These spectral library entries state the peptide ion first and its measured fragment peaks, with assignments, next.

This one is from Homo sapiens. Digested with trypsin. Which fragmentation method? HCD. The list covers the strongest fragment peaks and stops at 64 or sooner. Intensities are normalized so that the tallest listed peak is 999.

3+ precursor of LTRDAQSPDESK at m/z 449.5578
101.072|242 immonium Q
102.056|104 immonium E
110.072|204
127.087|135
129.103|739 y1-18
130.087|325 y1-17
147.113|614 y1
155.082|122
155.118|184
157.098|96 internal SP-28
185.093|117 internal SP
185.165|220
187.144|123 a2
203.122|141
213.087|253 internal PD
216.134|110 y2-18
234.145|566 y2
244.165|135
251.151|109
265.159|201
287.669|405
288.138|694 y5(2+)
320.674|107
331.654|87 y6(2+)
342.130|213 internal PDE
343.183|112 b6(2+)
345.177|265 y3-18
363.188|248 y3
378.190|83 b7-17(2+)
385.241|84
391.214|184
392.204|200
429.163|199 internal SPDE
431.736|89
437.878|149
440.245|141
441.247|492
444.219|126 internal TRDA
461.247|133
471.232|81 internal RDAQ
478.216|323 y4
486.269|149 b4
529.312|99
557.313|261
558.243|133 y5-17
572.279|259
574.334|228
575.267|999 y5
597.300|93
599.771|131
608.284|113 y11-18(2+)
608.778|364 y11-17(2+)
616.331|168
617.289|357 y11(2+)
642.288|89
646.338|79
657.366|102 a6
662.300|496 y6
674.388|95
685.363|426 b6
687.322|271
727.367|87
744.399|146 a7
772.400|124 b7
ID confidence: 99%

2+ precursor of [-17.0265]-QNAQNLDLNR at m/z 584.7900
110.073|80
120.082|87
129.103|229
136.077|848
147.114|87
158.093|75 y1-17
171.114|80
175.120|576 y1
187.073|65
194.117|70
196.968|82
199.182|999
200.104|229 internal AQ
201.125|77 internal LD-28
213.994|113
225.100|69
226.084|472 b2
227.177|631
229.118|72 internal LD
244.167|70
245.078|241
249.162|665
252.099|364
266.000|92
269.127|268 a3
272.138|111 y2-17
280.095|72 b3-17
284.012|557
289.164|236 y2
297.121|768 b3
314.148|223 internal NAQ
315.042|87
316.045|206
358.163|202
385.226|68 y3-17
402.249|939 y3
409.955|79
419.218|82
424.194|74
427.731|245 y7-18(2+)
435.179|102
435.236|128
456.255|61
472.255|85 y8(2+)
500.256|115
505.170|69
507.978|63
517.277|838 y4
522.203|152 b5-17
539.220|97 b5
587.319|194
630.361|597 y5
644.338|524
649.311|300
652.305|167 b6
727.380|227 y6-17
744.405|702 y6
773.376|77
778.357|232
830.408|728
855.438|200 y7-17
893.386|635
943.491|492
1006.483|68
ID confidence: 90%

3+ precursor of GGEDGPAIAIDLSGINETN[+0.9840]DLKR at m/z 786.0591
169.097|294 internal PA
175.119|475 y1
185.129|136 internal AI
187.071|136 internal GE
199.181|242
201.123|305 internal LS
212.104|160
218.150|394
226.119|187 internal GPA
227.175|127
228.134|132 internal IN
229.119|142 internal ID
244.093|250 b3
245.077|143 internal ED
256.128|136
270.108|146 internal DGP
282.181|228 internal PAI
300.155|300 internal AID
311.207|145
313.151|145
323.137|134
331.233|315
341.109|209 b4-18
341.146|165 internal DGPA
353.220|239 internal PAIA
359.120|147 b4
385.171|162
392.156|135
410.166|143
416.297|495 y3
444.321|143
465.284|150
531.325|805 y4
549.312|187
555.280|170
575.362|295
581.328|131 internal PAIAID
611.308|137
646.352|527 y5
651.315|181
733.436|213
738.359|181 y13(2+)
747.403|435 y6
794.917|129 y14(2+)
830.428|303 y15(2+)
876.448|243 y7
905.487|999
971.516|146
973.463|183 y8-17
990.488|955 y8
994.512|126
995.508|218
996.488|131
1001.526|142
1017.499|131
1018.576|491
1032.535|193
1160.597|523 y10
1221.615|126
1247.621|709 y11
1360.717|264 y12
1475.745|276 y13
1588.807|133 y14
1659.867|208 y15
ID confidence: 99%

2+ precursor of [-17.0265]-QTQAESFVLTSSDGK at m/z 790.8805
115.530|23
120.082|45 immonium F
129.103|64 y1-18
130.087|25 y1-17
133.087|21
136.077|80
147.115|28 y1
188.193|31
195.077|49 b2-18
201.089|32 internal AE
204.135|75 y2
213.089|41 b2
215.141|35 internal LT
219.101|49
258.185|37
284.011|56
287.913|38
297.120|220
313.026|37
319.164|69 y3
323.136|591 b3-18
341.147|999 b3
351.659|37
390.358|52
406.195|233 y4
407.189|40
412.183|639 b4
471.216|50
475.221|67 y5-18
493.228|273 y5
509.992|79
541.226|182 b5
594.275|482 y6
610.251|179 b6-18
628.259|91 b6
707.359|578 y7
757.316|87 b7-18
806.428|375 y8
953.497|260 y9
970.957|47
1040.528|591 y10
1151.583|51
1169.581|195 y11
1170.569|159
1240.620|61 y12
1241.612|75
ID confidence: 99%

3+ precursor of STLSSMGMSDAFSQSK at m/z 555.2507
187.071|50 internal DA
189.071|70 internal MG
189.087|200 b2
191.085|52
191.117|112 internal AF-28
201.123|116 internal LS
203.066|152 internal SD
216.097|55 internal SQ
219.113|94 internal AF
234.144|240 y2
241.081|122
242.186|105
259.093|51
274.102|114 internal SDA
275.207|139
284.160|231 b3-18
298.655|60 y5(2+)
344.193|96 y3-18
345.176|130 y3-17
362.203|114 y3
371.193|47 b4-18
388.292|88
431.220|47 y4-18
440.213|113
444.243|140
449.235|841 y4
458.219|83 b5-18
487.736|46
520.226|49 y10-18(2+)
535.359|239
539.322|51
548.975|56
557.330|313
571.251|46
574.350|50
578.292|145 y5-18
589.264|51 b6-18
591.193|48
596.303|999 y5
606.395|552
610.266|55
628.275|270
629.270|49 y12-18(2+)
646.289|247 b7-18
664.299|108 b7
667.341|685 y6
668.353|166
685.382|212
719.478|283
723.331|54
777.328|53 b8-18
782.365|582 y7
794.377|51
814.426|172
848.519|157
851.384|169 y8-18
869.398|983 y8
926.449|53
943.467|230
977.567|172
1000.438|48 y9
1039.452|122 y10-18
1057.460|318 y10
1188.505|51 y11
ID confidence: 99%